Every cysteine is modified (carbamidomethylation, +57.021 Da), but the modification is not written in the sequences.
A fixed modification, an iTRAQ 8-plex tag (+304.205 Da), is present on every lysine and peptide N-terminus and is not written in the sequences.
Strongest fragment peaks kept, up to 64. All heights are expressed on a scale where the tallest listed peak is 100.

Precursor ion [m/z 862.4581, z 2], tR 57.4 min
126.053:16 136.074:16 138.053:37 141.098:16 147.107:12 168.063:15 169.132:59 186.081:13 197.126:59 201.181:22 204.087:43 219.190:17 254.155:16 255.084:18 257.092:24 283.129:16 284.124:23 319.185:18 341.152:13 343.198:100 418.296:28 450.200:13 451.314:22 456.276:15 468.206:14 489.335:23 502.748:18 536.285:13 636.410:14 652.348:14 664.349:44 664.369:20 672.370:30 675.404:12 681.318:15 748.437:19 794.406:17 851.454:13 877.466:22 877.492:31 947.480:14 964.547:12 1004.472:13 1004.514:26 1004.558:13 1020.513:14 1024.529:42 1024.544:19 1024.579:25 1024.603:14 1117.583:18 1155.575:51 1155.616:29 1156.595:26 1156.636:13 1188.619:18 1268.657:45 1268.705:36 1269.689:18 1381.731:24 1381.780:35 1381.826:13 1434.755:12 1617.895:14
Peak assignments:
  343.198 y(4)
  456.276 y(5) +L
  418.296 b(1) +L
  489.335 b(2) +A
  748.437 b(4) +MQ
  877.466 b(5) +E
  1024.544 b(6) +F
  1155.575 b(7) +M
  1268.657 b(8) +I
  1381.731 b(9) +L
  1617.895 b(12)-NH3
Putative peptide: LAMQEFMILPVGA (very strong)
Modified residues: only the fixed ones
Formula: C72[13C]7H130N17[15N]O20S2
Error: -19.6 ppm
Matched intensity: 24%
Backbone bonds with an ion: 8 of 12
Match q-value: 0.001
Precursor neutral mass: 1722.902 Da
Specificity: one end was not made by the enzyme
Order not fixed by the main ion series: M3-Q4, P10-A13

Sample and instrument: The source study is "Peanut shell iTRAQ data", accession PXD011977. The sample was obtained from Arachis hypogaea. Conditions of this sample: run type: fraction series; material: shell; extract: high-pH reversed-phase peptide fraction; itraq channels: mixed treatment conditions. Digested with trypsin. Acquisition instrument: TripleTOF 5600.